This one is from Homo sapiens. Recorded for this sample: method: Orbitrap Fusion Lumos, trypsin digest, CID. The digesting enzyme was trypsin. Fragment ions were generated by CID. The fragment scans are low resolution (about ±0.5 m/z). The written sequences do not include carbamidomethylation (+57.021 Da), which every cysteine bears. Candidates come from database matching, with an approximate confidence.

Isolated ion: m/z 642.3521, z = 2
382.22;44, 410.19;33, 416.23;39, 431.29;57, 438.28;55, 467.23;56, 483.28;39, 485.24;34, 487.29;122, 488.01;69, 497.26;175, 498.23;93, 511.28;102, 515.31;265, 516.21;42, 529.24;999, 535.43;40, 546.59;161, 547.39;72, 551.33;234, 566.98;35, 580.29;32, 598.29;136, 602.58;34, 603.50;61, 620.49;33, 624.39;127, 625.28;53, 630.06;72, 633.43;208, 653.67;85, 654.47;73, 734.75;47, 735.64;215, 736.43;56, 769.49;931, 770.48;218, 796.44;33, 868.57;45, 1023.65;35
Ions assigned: 769.49 -> y7; 515.31 -> b5; 770.48 -> y7 isotope; 633.43 -> prec-H2O++; 497.26 -> b5-H2O; 487.29 -> a5; 431.29 -> y4; 868.57 -> y8; 516.21 -> b5 isotope; 535.43 -> y10++; 416.23 -> b4; 1023.65 -> b10
What it could be: {"VDNSVPQIAVNK": 0.90}
Mods: none | Formula: C55H94N16O19 | Calculated mass: 1282.6881 Da | Precursor error: +1.2 ppm | Matched intensity: 41% | Source protein: FRAS1-related extracellular matrix protein 2 (FREM2, Q5SZK8) | Position in protein: 1651-1662 | Organism: Homo sapiens | Precursor neutral mass: 1282.690 Da | Peptide ends: one end was not made by the enzyme